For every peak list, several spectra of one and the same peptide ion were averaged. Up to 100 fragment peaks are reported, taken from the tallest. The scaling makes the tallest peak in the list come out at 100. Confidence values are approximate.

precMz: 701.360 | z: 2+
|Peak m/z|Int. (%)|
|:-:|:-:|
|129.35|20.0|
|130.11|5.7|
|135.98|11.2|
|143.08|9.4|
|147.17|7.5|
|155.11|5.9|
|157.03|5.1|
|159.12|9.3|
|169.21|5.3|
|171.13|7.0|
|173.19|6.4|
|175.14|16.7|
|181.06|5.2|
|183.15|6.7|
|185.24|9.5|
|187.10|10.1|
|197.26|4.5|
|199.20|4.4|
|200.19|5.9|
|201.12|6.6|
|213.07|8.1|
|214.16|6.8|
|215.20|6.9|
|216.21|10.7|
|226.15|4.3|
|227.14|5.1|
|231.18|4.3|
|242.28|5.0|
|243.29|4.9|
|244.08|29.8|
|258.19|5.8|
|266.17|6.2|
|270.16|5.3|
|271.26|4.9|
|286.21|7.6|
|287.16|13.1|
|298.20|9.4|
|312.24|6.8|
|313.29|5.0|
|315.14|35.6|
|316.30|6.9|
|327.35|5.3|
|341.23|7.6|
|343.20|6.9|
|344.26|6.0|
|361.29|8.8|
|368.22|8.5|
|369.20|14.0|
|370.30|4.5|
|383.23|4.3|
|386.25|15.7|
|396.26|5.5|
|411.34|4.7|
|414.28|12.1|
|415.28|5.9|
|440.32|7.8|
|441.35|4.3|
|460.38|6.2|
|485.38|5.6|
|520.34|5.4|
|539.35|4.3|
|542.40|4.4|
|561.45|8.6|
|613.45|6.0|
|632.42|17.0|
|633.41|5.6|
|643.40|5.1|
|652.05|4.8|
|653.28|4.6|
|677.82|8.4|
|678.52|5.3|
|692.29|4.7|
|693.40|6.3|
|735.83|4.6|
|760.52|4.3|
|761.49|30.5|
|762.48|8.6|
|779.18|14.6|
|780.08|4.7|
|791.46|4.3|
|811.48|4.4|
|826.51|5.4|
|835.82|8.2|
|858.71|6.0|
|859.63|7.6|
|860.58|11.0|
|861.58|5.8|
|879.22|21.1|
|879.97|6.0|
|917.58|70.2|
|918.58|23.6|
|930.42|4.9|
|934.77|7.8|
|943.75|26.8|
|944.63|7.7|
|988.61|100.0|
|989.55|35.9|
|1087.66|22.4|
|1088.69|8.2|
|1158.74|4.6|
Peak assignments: 159.12 [imm(W)]; 175.14 [y1]; 216.21 [a3]; 226.15 [b3-H2O]; 244.08 [b3]; 287.16 [a4]; 298.20 [b4-NH3]; 315.14 [b4]; 361.29 [y2]; 386.25 [a5]; 396.26 [b5-H2O]; 414.28 [b5]; 460.38 [y3]; 485.38 [b6]; 542.40 [b7]; 561.45 [y4]; 613.45 [a8]; 632.42 [y5]; 633.41 [y5 isotope]; 761.49 [y6]; 762.48 [y6 isotope]; 860.58 [y7]; 861.58 [y7 isotope]; 917.58 [y8]; 918.58 [y8 isotope]; 988.61 [y9]; 989.55 [y9 isotope]; 1087.66 [y10]; 1088.69 [y10 isotope]; 1158.74 [y11]
Peptide candidates: {"GADAVAGVEATVWR": "very strong, 99%"}
Modified residues: none; Elemental formula: C61H96N18O20; Calculated mass: 1400.7048 Da; Intensity explained: 53%; Backbone bonds with an ion: 11 of 13; Residues whose order the peaks leave open: G1-D3

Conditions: Sample source (organism): Zea mays. The data were collected using HCD fragmentation. Expect fragment mass errors of up to 0.5 m/z.